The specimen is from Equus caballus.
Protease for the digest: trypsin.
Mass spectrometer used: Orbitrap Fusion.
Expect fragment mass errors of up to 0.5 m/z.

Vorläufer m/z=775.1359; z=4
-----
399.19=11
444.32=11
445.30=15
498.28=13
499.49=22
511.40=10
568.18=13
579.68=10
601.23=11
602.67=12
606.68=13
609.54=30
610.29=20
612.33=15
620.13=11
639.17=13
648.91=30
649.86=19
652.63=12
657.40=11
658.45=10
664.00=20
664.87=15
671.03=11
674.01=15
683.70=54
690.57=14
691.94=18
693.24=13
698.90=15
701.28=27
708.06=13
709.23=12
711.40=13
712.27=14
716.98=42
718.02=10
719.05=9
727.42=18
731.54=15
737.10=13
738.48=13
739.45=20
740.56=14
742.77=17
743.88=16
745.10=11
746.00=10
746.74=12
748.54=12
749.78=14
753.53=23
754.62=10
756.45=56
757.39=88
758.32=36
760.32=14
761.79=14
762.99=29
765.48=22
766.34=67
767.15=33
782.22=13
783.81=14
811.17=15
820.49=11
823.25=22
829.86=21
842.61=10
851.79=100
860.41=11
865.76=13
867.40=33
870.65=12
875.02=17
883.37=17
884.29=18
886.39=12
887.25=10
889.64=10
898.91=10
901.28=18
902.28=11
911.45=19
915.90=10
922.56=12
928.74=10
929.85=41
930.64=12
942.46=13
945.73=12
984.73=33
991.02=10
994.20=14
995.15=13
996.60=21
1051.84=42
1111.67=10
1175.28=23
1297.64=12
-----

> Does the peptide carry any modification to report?
Nope.

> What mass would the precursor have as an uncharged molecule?
Mass (neutral) 3096.514 Da, computed as (m/z − 1.00728) × 4.

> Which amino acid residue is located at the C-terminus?
Lysine (K).

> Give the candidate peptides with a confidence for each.
RPSPNDDTLDEGVGLVHSSTAAEHIPSPAK
Certainty: firm, 99%

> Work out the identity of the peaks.
y17^2+ = 851.79, y15^2+ = 766.34, y14^2+ or b21^3+ = 716.98, y21^2+ = 1051.84, y19^2+ = 929.85, b29^3+ = 984.73, b25^3+ = 867.40, b23^2+ = 1175.28, y16^2+ = 823.25, b9 = 996.60, y18^2+ = 901.28, b8 = 883.37, y6 = 612.33, y20^2+ = 994.20, b15^2+ or b23^3+ = 783.81, b7 = 782.22, b18^2+ = 945.73, b12 = 1297.64

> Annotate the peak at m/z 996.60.
m/z 996.60 represents b9, namely the first 9 residues (RPSPNDDTL), charge 1+.

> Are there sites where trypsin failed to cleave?
Missed sites: 0.

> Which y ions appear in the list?
y6, y15, y16, y17, y18, y19, y20 and y21.

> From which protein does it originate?
Hydroxymethylglutaryl-CoA synthase (HMGCS1, A0A9L0R3B1), residues 515 to 544 (not unique: other genes encoding it, 1).